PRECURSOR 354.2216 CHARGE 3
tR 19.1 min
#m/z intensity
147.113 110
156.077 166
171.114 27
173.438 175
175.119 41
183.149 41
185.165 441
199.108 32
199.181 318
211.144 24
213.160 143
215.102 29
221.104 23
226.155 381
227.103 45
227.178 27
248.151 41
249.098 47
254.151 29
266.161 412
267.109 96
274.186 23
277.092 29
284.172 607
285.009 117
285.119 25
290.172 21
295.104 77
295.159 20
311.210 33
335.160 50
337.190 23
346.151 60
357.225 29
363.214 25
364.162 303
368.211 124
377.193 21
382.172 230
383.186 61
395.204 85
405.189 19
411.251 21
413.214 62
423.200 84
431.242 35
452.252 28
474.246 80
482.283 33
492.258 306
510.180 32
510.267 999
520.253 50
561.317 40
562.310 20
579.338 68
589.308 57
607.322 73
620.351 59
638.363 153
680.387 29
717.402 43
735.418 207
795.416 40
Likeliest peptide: VLLPKPEHK
Conf.: 99%
Formula: C50H85N13O12; Cleavages seen: 7 of 8; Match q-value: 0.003; Source protein: Polyribonucleotide nucleotidyltransferase (pnp, Q18BI4); Position in protein: 693-701; Taxon: Clostridioides difficile; Observed mass: 1059.643 Da
Assigned peaks: y(1) +K 147.11 | y(2) +H 284.17 | y(3) +E 413.21 | y(4) +P 510.27 | y(5) +K 638.36 | y(6) +P 735.42 | y(6)(2+) 368.21 | b(2) +VL 213.16 | y(2)-18 266.16 | y(3)-18 395.20 | y(4)-18 492.26 | y(5)-18 620.35 | y(6)-18 717.40 | a(2) 185.17 | LP-28 internal 183.15 | PE-28 internal 199.11 | LL-28 internal 199.18 | LP internal 211.14 | PK internal 226.16 | PE internal 227.10 | LL internal 227.18 | EH-18 internal 249.10 | EH internal 267.11 | PEH-18 internal 346.15 | PEH internal 364.16 | PKPE internal 452.25 | PKPEH internal 589.31

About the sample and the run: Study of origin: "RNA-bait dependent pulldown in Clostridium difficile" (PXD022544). The material is from Clostridioides difficile 630. Sample details: strain: 630; material: cell lysate; extract: RNA-bait pull-down eluate (streptavidin beads). For digestion, trypsin was used. The fragmentation method was HCD, and the measurements were made on Orbitrap Fusion.